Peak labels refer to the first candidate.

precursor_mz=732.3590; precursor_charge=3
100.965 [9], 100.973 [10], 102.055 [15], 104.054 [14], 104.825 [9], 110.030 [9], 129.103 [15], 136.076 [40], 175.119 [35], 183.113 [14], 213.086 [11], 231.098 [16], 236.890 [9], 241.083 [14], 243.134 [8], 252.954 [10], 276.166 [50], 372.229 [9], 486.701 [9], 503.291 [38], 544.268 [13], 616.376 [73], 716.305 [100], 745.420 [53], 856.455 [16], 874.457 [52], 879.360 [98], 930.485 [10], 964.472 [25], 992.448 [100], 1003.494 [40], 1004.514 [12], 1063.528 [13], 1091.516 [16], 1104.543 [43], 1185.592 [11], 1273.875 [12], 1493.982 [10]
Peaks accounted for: 175.119 = y1+ +R, 276.166 = y2+ +T, 503.291 = y4+ +NL, 616.376 = y5+ +I, 745.420 = y6+ +E, 874.457 = y7+ +E, 1003.494 = y8+ +E, 1104.543 = y9+ +T, 716.305 = b6+, 879.360 = b7+ +Y, 992.448 = b8+ +L, 1091.516 = b9+ +V, 372.229 = y3-NH3+, 856.455 = y7-H2O+, 544.268 = y9-NH3++, 1185.592 = y10-H2O+, 1063.528 = a9+, 213.086 = internal TE-H2O, 231.098 = internal TE, 243.134 = internal EI, 102.055 = imm(E), 104.054 = imm(M), 136.076 = imm(Y)
First choice: (carb)-MNGRVDYLVTEEEINLTR
Match confidence: 90%
Other candidates: n/a
PTMs: carbamylation on the N-terminus; Precursor error: -6.2 ppm; Bond coverage: 11 of 17; Source protein: Synaptojanin-2-binding protein (SYNJ2BP, P57105); Protein positions: 1-18; Organism: Homo sapiens; Residues the ladder does not order: M1-D6, N15-L16

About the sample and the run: The sample was taken from Homo sapiens. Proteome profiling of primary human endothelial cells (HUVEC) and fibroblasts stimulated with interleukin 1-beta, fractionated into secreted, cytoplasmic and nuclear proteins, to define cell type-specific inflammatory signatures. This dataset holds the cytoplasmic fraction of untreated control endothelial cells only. Conditions of this sample: strain: HUVEC (primary human umbilical vein endothelial cells); material: endothelial cells; extract: cytoplasmic protein fraction; treatment: untreated control; method: Q Exactive, data-dependent acquisition, label-free. The proteins underwent trypsin digestion. Frag. method: HCD.